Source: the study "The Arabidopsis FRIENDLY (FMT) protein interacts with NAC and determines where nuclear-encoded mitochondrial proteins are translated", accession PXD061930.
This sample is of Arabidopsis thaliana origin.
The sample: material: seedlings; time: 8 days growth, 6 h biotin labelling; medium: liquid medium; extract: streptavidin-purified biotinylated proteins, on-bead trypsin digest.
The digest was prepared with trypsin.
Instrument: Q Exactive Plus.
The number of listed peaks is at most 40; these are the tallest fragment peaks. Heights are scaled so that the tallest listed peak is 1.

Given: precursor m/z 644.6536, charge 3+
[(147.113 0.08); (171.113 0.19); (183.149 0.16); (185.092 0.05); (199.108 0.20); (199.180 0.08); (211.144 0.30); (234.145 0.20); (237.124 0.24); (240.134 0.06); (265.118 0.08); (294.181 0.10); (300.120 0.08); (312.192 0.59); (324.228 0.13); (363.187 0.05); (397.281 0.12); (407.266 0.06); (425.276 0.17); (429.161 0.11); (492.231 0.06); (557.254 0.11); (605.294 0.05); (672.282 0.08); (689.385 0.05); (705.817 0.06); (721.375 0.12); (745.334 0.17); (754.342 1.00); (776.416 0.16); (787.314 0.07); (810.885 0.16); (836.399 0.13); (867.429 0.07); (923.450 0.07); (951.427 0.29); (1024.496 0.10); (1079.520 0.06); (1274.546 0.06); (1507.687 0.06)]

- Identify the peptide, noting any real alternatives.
  TPLIPSDEKN[+0.9840]DTKEESK
Certainty: almost certain

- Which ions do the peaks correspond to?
  y1	147.113
a2	171.113
int(PL-CO)	183.149
int(PS)	185.092
b2	199.108
int(PL)	211.144
y2	234.145
b3-H2O	294.181
int(PSD)	300.120
b3	312.192
int(PLI)	324.228
y3	363.187
a4	397.281
b4-H2O	407.266
b4	425.276
int(PSDE)	429.161
y4	492.231
int(PSDEK)	557.254
int(PSDEKN[+0.9840])	672.282
y12++	705.817
y6	721.375
y13-H2O++	745.334
y13++	754.342
y14++	810.885
y7	836.399
y15++	867.429
y8	951.427
y9	1079.520
y13	1507.687

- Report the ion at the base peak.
  The peak at m/z 754.342 is y13++: the last 13 residues (PSDEKNDTKEESK), charge 2+.